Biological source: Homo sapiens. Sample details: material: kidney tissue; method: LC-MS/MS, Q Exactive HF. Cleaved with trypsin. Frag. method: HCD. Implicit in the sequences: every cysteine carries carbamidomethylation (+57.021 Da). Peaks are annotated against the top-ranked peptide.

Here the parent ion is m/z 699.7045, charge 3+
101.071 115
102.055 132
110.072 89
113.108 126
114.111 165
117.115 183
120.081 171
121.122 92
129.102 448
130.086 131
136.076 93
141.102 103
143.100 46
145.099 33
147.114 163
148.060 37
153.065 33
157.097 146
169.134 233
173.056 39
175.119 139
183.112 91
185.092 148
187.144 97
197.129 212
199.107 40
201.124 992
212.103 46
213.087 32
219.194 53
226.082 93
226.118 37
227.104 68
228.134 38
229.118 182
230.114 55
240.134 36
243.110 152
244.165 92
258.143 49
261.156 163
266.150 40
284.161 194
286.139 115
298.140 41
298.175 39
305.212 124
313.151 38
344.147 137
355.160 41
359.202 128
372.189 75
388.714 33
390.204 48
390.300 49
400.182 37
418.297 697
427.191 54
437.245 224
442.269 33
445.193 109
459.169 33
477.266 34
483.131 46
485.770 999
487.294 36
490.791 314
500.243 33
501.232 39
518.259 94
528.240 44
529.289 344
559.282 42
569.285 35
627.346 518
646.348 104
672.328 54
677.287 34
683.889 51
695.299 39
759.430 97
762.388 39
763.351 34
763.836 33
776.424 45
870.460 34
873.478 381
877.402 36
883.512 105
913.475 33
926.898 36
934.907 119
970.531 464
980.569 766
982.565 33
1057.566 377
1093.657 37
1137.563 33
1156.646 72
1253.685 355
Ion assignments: y1 +R (175.119), y3 +PS (359.202), y4 +K (487.294), y7 +STT (776.424), y7²⁺ (388.714), y8 +P (873.478), y8²⁺ (437.245), y9 +P (970.531), y9²⁺ (485.770), y10 +S (1057.566), y10²⁺ (529.289), y11 +V (1156.646), y12 +P (1253.685), y12²⁺ (627.346), y13²⁺ +I (683.889), b2 +DG (173.056), b3 +L (286.139), b4 +N (400.182), b5 +Q (528.240), a3 (258.143), a4 (372.189), a5 (500.243), int(PVS-H2O) (266.150), int(PVS) (284.161), Imm-Q (101.071)
Rank 1: DGLNQTTIPVSPPSTTKPSR picked at isotope +1
Probability correct: 90%
Mods: none | Molecular formula: C89H150N26O32 | Theoretical neutral mass: 2095.0909 Da | Matched intensity: 36% | Bonds covered: 14 of 19 | Taxon: Homo sapiens | Measured neutral mass: 2096.092 Da (M+1 peak) | Order not fixed by the main ion series: D1-G2, S14-T16, P18-S19